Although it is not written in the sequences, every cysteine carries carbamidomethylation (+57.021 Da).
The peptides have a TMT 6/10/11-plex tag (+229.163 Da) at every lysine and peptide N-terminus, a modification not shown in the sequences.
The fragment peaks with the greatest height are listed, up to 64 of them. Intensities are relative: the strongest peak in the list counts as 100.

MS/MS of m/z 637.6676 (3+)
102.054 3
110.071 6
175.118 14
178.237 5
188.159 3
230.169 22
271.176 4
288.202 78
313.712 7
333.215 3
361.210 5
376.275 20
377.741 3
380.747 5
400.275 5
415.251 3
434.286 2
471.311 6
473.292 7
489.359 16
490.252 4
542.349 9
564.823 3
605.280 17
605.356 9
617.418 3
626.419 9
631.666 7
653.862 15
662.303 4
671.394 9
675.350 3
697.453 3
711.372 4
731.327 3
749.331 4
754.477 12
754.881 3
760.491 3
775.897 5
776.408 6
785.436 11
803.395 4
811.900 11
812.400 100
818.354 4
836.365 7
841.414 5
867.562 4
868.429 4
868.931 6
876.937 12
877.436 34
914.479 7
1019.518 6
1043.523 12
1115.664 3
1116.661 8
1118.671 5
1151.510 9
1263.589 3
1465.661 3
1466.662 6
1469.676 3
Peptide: MEDGSSLSDKDLR
Estimated confidence: confident
Mods: only the fixed ones; Formula: C73[13C]8H137N19[15N]2O29S; Calculated mass: 1909.9821 Da; Mass error: -0.6 ppm; Matched intensity: 56%; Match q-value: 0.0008; Protein: Cytochrome P450 family 4 subfamily A member 11 (A0ABI8AB87); Protein positions: 295-307; Taxon: Felis catus; Peptide ends: one end was not made by the enzyme; Order not fixed by the main ion series: L7-D9
Peak labels: b11^2 at 812.400; y2 at 288.202; tag ion at 230.169; b3 at 605.280; y10^2 at 653.862; y1 at 175.118; b9 at 1151.510; p-18^3 at 631.666; internal DK at 473.292; b6 at 836.365; b12^2 at 868.931; y12^2 at 775.897; y4^2 at 380.747; b1 at 361.210; b2 at 490.252; y2-17 at 271.176; b4 at 662.303; y11^2 at 711.372; b6-18 at 818.354; b11-18^2 at 803.395; b5 at 749.331; internal SDKD at 675.350; b10^2 at 754.881; immonium E at 102.054; b5-18 at 731.327; a1 at 333.215; y4 at 760.491

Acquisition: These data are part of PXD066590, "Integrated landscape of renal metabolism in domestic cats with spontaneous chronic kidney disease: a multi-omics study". Taxonomy: Felis catus. Recorded for this sample: material: kidney cortex. The proteins underwent trypsin digestion. Instrument used: Orbitrap Fusion Lumos.